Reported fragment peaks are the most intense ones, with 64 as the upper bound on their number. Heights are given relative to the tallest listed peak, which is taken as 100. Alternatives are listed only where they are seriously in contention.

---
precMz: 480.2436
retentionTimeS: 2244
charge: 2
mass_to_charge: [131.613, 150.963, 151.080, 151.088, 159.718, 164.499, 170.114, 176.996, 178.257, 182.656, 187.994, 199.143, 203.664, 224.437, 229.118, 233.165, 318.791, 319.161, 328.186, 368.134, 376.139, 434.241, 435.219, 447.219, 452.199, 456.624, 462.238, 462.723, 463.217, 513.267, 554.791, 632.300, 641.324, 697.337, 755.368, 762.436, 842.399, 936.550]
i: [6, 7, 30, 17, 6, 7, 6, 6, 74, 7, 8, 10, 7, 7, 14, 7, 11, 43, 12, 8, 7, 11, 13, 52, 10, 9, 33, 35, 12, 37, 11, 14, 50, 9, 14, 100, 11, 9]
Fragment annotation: 319.16 -> y(3); 447.22 -> y(4); 632.30 -> y(6); 229.12 -> b(2); 328.19 -> b(3); 513.27 -> b(5); 641.32 -> b(6); 755.37 -> b(7); 842.40 -> b(8)
Possible identities:
1) VEVNAQNSV (99%)
Mods: none
Elemental formula: C39H66N12O16
From protein: Caldesmon (CALD1, Q05682)
Location: 66-74
Organism: Homo sapiens
Neutral mass: 958.473 Da
Order not shown by the fragments: V1-E2, N4-A5

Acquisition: Species of origin: Homo sapiens. Immunopeptidomics atlas of medulloblastoma: HLA class I and class II peptides were immunoprecipitated from tumors of patients and sequenced by LC-MS/MS to find tumor-associated antigens, compared against a benign immunopeptidome database and integrated with transcriptomic and epigenetic data. Each tumor gives HLA class I and, for some, class II eluates, often with repeated injections. The experiment did not involve protease digestion of the sample. Peptides were fragmented with CID and the spectra were recorded on Orbitrap Fusion Lumos.